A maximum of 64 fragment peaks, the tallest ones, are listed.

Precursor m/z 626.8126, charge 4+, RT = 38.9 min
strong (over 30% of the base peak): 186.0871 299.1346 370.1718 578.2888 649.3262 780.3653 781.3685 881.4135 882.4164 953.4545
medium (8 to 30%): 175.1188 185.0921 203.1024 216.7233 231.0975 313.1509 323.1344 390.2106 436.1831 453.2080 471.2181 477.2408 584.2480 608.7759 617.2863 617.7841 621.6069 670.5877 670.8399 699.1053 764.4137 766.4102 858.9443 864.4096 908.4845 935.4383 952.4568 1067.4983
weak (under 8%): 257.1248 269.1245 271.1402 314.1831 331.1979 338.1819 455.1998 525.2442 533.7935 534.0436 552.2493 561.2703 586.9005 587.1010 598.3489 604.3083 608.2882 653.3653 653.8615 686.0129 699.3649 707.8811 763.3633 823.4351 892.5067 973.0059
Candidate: TESNQEVANPEHYIKHPLQNR 90%
Formula: C107H166N34O36
Theoretical neutral mass: 2503.2204 Da
Precursor mass error: +0.4 ppm
Share of listed intensity explained: 14%
Bonds covered: 11 of 20
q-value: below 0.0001
Source protein: Eukaryotic translation initiation factor 4E (Eif4e, P63073)
Protein positions: 22-42
Precursor neutral mass: 2503.221 Da
Residues whose order the peaks leave open: T1-E2, S3-Q5, P10-E11, H12-I14, P17-N20
Peak labels: 175.1188 [y1]; 203.1024 [a2]; 231.0975 [b2]; 314.1831 [y5²⁺]; 653.3653 [y10²⁺]; 653.8615 [y10²⁺ iso1]; 764.4137 [y6]; 766.4102 [y12²⁺]; 823.4351 [y13²⁺]; 858.9443 [y14²⁺]; 892.5067 [y7]; 908.4845 [y15²⁺]; 973.0059 [y16²⁺]

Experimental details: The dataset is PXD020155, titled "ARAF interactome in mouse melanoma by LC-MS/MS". The sample derives from Mus musculus. The sample: strain: NRAS-mutated mouse melanoma cells; material: cultured melanoma cells; medium: HAM F-12 with 10% fetal bovine serum; extract: anti-ARAF immunoprecipitation, on-bead tryptic digest. The protease here was trypsin. Fragmentation: HCD; instrument: Q Exactive HF-X.